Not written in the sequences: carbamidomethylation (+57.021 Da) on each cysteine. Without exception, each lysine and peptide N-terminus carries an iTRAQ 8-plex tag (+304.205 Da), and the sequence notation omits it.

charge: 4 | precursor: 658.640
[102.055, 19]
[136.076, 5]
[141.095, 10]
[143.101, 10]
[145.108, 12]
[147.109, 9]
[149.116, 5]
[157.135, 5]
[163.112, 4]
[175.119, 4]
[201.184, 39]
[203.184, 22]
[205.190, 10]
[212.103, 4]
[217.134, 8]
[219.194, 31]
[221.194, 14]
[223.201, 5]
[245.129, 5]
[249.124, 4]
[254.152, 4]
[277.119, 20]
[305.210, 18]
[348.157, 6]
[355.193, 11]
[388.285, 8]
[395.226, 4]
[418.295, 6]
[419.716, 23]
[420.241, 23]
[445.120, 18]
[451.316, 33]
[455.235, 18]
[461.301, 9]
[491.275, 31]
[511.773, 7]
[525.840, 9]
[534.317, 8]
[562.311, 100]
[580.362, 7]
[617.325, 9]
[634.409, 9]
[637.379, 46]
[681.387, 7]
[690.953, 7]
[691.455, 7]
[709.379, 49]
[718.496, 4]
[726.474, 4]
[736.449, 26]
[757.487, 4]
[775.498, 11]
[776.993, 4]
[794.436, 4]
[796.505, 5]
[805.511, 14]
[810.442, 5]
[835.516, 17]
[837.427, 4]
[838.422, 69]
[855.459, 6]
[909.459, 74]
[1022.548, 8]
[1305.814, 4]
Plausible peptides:
#1 DAAFEALGTALKVVGEK - 99%
PTMs: only the fixed ones | Theoretical neutral mass: 2630.5411 Da | Bond coverage: 16 of 16 | Protein match: Cytoskeleton-associated protein 5 (Ckap5, A0A8I6ALB1) | Position in protein: 457-473 | Neutral mass: 2630.531 Da | Stretches of unproven order: none
Fragment annotation:
immonium E: 102.055
internal FE-CO: 249.124
internal FE: 277.119
intact tag: 305.210
internal AFE: 348.157
b1: 420.241
y1: 451.316
b2: 491.275
a3: 534.317
b3: 562.311
y2: 580.362
y6++: 634.409
y3: 637.379
a4: 681.387
y7++: 690.953
y7++ 13C: 691.455
b4: 709.379
y8++: 726.474
y4: 736.449
y9++: 776.993
y10-H2O++: 796.505
y10++: 805.511
y5: 835.516
b5: 838.422
b6: 909.459
b7: 1022.548

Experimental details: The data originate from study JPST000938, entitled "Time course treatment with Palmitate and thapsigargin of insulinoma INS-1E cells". This one is from Rattus rattus. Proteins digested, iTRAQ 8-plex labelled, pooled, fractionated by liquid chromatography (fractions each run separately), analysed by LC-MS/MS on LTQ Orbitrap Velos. Recorded for this sample: material: INS-1E insulinoma cells; strain: INS-1E. Protease for the digest: trypsin. The instrument in this experiment was LTQ Orbitrap Velos; ions were fragmented by HCD.